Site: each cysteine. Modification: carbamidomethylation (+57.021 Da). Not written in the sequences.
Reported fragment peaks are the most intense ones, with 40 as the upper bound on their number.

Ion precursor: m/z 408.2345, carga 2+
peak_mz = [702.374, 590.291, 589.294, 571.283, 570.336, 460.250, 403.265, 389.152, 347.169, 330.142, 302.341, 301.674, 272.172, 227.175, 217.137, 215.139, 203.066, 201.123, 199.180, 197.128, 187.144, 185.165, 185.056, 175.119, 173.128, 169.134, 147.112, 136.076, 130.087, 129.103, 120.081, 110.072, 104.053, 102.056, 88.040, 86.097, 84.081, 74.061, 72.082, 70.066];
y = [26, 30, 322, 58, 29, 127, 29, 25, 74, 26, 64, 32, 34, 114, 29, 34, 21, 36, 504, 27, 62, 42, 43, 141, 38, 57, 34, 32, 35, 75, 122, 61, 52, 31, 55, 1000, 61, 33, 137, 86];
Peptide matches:
#1 LIELGDR (99%)
Chemical formula: C35H62N10O12
Calculated mass: 814.4549 Da
Precursor mass error: -0.5 ppm
Measured neutral mass: 814.454 Da
Peak annotations:
175.119: y(1)+
347.169: y(3)+
460.250: y(4)+
589.294: y(5)+
702.374: y(6)+
227.175: b(2)+
330.142: y(3)-NH3+
571.283: y(5)-H2O+
199.180: a(2)+
86.097: Imm-L/I
88.040: Imm-D
102.056: Imm-E

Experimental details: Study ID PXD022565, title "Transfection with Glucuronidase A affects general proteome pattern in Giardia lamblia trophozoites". Biological source: Giardia duodenalis assemblage B. Proteolysis: trypsin. Run on Q Exactive HF, fragmented with HCD.